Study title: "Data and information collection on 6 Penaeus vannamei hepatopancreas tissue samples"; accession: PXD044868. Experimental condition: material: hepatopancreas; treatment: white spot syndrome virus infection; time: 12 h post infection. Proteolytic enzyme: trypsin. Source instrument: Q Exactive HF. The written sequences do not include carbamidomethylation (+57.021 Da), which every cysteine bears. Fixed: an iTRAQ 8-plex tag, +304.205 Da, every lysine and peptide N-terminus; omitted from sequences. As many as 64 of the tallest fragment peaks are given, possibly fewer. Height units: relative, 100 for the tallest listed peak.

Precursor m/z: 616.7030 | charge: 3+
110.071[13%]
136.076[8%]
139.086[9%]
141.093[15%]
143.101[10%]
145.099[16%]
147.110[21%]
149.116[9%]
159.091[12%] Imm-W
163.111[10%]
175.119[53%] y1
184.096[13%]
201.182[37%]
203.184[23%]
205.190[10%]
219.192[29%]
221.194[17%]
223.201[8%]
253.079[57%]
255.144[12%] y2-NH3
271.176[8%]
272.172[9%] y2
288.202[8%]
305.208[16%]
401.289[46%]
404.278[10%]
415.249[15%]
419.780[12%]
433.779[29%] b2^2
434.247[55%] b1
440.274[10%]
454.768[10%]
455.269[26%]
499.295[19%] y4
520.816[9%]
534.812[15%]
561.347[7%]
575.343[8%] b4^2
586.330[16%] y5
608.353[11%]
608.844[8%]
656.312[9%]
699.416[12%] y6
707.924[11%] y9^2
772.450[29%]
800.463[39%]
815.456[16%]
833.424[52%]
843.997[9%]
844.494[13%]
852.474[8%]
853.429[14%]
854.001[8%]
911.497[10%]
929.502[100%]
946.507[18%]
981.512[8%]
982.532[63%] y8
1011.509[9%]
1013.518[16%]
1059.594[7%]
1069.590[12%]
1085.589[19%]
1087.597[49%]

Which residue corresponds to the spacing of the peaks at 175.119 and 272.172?
Observed difference: 97.053. Matching residue: proline (P). Residue mass: 97.053.

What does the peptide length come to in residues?
Its length is 10 residues.

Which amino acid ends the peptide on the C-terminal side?
Arginine, symbol R.

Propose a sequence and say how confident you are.
* EKPWLSVQPR (confidence 99%)